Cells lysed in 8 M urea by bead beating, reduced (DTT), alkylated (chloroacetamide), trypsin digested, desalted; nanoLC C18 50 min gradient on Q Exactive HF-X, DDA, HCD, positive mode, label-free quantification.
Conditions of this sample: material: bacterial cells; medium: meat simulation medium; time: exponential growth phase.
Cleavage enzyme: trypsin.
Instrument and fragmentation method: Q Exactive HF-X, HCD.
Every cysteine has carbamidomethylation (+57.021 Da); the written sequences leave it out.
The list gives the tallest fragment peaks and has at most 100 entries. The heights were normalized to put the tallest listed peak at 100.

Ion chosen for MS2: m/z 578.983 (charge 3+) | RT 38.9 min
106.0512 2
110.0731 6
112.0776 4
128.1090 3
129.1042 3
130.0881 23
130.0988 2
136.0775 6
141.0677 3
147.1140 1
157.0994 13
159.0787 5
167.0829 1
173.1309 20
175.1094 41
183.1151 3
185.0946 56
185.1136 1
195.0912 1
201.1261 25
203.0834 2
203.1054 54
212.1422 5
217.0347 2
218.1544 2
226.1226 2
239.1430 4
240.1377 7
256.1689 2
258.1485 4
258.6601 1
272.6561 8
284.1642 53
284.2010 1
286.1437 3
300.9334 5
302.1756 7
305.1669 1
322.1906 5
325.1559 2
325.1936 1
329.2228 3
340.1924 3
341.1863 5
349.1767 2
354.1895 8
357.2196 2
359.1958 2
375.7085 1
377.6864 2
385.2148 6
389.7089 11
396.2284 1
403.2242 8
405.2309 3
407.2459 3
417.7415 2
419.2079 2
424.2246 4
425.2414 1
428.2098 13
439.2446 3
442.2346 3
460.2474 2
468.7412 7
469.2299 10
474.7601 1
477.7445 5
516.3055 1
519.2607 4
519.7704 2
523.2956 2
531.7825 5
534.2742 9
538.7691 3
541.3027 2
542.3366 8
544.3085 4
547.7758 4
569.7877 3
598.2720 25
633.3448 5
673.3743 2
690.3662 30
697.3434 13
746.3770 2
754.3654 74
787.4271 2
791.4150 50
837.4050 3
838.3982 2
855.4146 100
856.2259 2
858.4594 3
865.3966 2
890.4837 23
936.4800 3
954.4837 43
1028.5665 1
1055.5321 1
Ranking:
#1 HGVIHYAVANMPGAVAK, 90%
Elemental formula: C78H123N23O20S
Theoretical neutral mass: 1733.9035 Da
Intensity explained: 14%
Backbone bonds with an ion: 11 of 16
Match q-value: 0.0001
Protein: Alanine dehydrogenase (ald, A0AAW9JKQ8)
Location: 291-307
Protein's organism: Carnobacterium maltaromaticum
Precursor neutral mass: 1733.927 Da
Order not fixed by the main ion series: H1-G2, V3-I4, P12-V15
Explained peaks:
110.0731	H immonium
129.1042	y1-H2O
130.0881	y1-NH3
136.0775	Y immonium
147.1140	y1
195.0912	b2
201.1261	y2-NH3
218.1544	y2
272.6561	b5^2
354.1895	b6^2
389.7089	b7^2
407.2459	b4
439.2446	b8^2
474.7601	b9^2
531.7825	b10^2
542.3366	y6
544.3085	b5
673.3743	y7
787.4271	y8
858.4594	y9
1028.5665	y11